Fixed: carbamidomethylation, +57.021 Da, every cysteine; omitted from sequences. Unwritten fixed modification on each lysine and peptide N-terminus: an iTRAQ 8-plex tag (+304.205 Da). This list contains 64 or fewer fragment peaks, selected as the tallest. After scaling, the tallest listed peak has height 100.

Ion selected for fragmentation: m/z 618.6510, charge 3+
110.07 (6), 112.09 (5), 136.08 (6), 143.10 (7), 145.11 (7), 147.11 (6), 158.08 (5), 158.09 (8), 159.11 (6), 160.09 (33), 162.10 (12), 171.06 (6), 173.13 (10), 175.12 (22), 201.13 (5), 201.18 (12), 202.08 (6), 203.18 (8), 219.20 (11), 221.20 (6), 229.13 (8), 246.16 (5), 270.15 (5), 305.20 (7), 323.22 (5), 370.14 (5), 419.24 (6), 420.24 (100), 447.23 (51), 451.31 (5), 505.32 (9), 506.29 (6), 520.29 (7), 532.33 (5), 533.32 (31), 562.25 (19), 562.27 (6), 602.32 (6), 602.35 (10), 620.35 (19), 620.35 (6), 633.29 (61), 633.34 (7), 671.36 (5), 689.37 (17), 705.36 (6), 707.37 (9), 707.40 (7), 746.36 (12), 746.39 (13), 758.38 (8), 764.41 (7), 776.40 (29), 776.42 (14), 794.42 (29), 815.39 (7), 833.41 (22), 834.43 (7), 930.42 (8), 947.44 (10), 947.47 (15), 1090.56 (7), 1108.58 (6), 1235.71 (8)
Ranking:
1) DISSSLNSLADSNAR, very high, 99%
PTMs: only the fixed ones; Monoisotopic mass: 1852.9433 Da; Precursor error: -6.6 ppm; Intensity explained: 59%; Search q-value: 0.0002; Protein match: Metastasis-associated protein MTA2 (Mta2, Q9R190); Position in protein: 50-64; Taxon: Mus musculus; Observed mass: 1852.931 Da
Fragment ions:
110.07 6 unassigned
112.09 5 unassigned
136.08 6 unassigned
143.10 7 unassigned
145.11 7 unassigned
147.11 6 unassigned
158.08 5 unassigned
158.09 8 y1-NH3
159.11 6 unassigned
160.09 33 unassigned
162.10 12 unassigned
171.06 6 unassigned
173.13 10 unassigned
175.12 22 y1
201.13 5 unassigned
201.18 12 unassigned
202.08 6 NS internal
203.18 8 unassigned
219.20 11 unassigned
221.20 6 unassigned
229.13 8 y2-NH3
246.16 5 y2
270.15 5 unassigned
305.20 7 unassigned
323.22 5 unassigned
370.14 5 unassigned
419.24 6 unassigned
420.24 100 b1
447.23 51 y4
451.31 5 unassigned
505.32 9 a2
506.29 6 unassigned
520.29 7 unassigned
532.33 5 unassigned
533.32 31 b2
562.25 19 y5
562.27 6 unassigned
602.32 6 unassigned
602.35 10 b3-H2O
620.35 19 unassigned
620.35 6 b3
633.29 61 y6
633.34 7 unassigned
671.36 5 unassigned
689.37 17 b4-H2O
705.36 6 unassigned
707.37 9 unassigned
707.40 7 b4
746.36 12 unassigned
746.39 13 y7
758.38 8 unassigned
764.41 7 unassigned
776.40 29 unassigned
776.42 14 b5-H2O
794.42 29 b5
815.39 7 y8-H2O
833.41 22 y8
834.43 7 unassigned
930.42 8 y9-NH3
947.44 10 unassigned
947.47 15 y9
1090.56 7 b8-H2O
1108.58 6 b8
1235.71 8 unassigned

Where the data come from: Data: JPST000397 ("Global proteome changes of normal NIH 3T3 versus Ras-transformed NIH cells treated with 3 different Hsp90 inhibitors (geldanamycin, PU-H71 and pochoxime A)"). Organism: Mus musculus. Proteins were subjected to digestion with trypsin. For these measurements the instrument was TripleTOF 5600.